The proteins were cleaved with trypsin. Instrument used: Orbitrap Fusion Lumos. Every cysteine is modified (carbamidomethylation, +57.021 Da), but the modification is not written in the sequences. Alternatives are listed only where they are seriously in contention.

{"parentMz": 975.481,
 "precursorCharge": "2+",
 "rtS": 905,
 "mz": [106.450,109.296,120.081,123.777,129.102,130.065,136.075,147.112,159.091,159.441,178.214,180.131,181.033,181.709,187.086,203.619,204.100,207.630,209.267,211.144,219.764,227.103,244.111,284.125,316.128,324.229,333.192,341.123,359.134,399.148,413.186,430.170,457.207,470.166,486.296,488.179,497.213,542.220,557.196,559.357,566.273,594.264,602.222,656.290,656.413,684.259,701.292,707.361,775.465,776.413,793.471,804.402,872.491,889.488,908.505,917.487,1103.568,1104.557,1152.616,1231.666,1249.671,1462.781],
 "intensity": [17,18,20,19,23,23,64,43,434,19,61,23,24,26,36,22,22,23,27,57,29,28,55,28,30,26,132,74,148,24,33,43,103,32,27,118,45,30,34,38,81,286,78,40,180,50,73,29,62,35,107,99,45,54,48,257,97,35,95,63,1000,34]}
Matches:
1) DGWENVPPFDHPLIWK (secure, 99%)
PTMs: none | Elemental formula: C94H128N22O24 | Calculated monoisotopic mass: 1948.9472 Da | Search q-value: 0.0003 | Measured neutral mass: 1948.947 Da | Order taken from the database: D1-W3, P8-F9
Explained peaks:
120.08  imm F
129.10  y1-H2O
147.11  y1
159.09  imm W
211.14  PL internal
316.13  WE internal
324.23  PLI internal
333.19  y2
341.12  b3-H2O
359.13  b3
430.17  WEN internal
457.21  PPFD internal
470.17  b4-H2O
488.18  b4
497.21  PFDH internal
559.36  y4
594.26  PPFDH internal
602.22  b5
656.41  y5
684.26  b6-NH3
701.29  b6
793.47  y6
908.51  y7
1152.62  y9
1231.67  y10-H2O
1249.67  y10
1462.78  y12